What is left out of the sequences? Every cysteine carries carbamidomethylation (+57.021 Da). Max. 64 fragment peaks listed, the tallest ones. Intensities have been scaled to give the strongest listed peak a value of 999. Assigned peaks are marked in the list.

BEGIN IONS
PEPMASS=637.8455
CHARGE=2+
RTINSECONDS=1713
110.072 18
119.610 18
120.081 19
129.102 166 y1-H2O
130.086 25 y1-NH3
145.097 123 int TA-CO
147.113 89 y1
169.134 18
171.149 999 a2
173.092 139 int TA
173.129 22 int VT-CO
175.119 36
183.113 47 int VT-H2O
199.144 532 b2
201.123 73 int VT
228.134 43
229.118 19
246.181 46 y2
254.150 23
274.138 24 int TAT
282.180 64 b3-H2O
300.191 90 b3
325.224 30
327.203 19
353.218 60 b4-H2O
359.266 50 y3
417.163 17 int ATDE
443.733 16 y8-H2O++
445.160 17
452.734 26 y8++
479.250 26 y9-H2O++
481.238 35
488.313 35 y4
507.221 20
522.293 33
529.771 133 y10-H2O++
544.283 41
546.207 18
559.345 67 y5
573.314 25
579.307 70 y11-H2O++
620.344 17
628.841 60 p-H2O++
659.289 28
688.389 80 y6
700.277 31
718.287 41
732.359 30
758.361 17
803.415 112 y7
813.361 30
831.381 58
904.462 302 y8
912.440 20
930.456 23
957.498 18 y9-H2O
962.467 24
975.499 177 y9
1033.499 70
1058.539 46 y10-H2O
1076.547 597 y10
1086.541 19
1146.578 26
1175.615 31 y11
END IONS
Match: VVTATDEAELVK (prob. 99%)
Modified residues: none | Error: -0.1 ppm | Backbone bonds with an ion: 11 of 11

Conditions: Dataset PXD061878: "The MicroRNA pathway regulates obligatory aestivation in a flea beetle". The biological source of the sample is Psylliodes chrysocephalus. Recorded for this sample: material: whole body, adult females (pool of 4). The protease here was trypsin. Setup: Q Exactive, HCD.